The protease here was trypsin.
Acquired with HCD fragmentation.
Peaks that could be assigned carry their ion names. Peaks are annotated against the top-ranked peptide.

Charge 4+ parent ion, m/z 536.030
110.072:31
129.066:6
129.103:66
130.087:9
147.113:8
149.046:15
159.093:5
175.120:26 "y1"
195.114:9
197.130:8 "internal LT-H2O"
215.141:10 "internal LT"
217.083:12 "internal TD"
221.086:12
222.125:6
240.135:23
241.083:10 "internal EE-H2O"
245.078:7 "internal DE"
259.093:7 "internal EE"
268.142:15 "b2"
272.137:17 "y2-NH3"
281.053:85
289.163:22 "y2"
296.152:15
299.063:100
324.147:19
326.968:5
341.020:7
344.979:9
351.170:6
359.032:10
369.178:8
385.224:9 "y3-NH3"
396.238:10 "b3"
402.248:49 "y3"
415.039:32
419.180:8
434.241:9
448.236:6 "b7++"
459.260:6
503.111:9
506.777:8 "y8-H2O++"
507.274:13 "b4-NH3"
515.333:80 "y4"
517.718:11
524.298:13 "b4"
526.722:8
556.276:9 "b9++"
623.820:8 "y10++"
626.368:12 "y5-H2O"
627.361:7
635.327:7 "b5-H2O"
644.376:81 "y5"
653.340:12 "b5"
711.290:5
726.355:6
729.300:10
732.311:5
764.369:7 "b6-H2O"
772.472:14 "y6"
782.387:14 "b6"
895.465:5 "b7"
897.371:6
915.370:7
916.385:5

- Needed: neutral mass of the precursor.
  It is 2140.091 Da, since (m/z − 1.00728) × 4 gives that value.

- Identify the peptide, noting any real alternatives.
  1) [-17.0265]-QRKQEELTDEEKEIINR - 99%

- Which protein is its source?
  Rabphilin-3A (RPH3A, Q9Y2J0), residues 44 to 60.

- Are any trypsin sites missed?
  The chain stayed uncut after R2, K3 and K12, which makes 3.

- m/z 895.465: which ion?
  Peak m/z 895.465 -> b7: the first 7 residues (QRKQEEL), charge 1+.